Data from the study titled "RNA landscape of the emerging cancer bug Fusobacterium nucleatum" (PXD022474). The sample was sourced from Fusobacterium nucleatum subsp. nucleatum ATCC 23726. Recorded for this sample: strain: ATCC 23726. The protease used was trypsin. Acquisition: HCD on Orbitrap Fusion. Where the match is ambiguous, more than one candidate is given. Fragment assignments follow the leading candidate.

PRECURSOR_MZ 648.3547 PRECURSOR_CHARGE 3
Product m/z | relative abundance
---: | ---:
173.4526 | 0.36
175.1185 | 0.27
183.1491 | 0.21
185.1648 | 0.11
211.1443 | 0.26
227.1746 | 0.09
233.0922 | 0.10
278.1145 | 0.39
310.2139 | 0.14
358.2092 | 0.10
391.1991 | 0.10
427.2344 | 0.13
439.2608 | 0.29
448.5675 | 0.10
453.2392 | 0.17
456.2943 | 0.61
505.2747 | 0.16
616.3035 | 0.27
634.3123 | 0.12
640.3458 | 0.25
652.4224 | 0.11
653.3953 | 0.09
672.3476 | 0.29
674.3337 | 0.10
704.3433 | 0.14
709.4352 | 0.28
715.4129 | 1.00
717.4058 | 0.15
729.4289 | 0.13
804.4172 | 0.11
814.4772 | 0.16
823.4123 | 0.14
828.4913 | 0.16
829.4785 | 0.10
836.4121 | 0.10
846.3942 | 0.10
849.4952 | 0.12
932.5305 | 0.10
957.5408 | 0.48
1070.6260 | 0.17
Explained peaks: 175.1185 (y(1) +R); 505.2747 (y(5)); 715.4129 (y(7) +PI); 358.2092 (y(7) 2+); 814.4772 (y(8) +V); 634.3123 (b(5)); 846.3942 (b(7) +PD); 453.2392 (b(4)-H2O); 616.3035 (b(5)-H2O); 227.1746 (a(2)); 310.2139 (internal IVP)
Best match: [Acetyl]-LVESYPDVAIVPIVSSGR, probability 35%; else anything else, probability 65%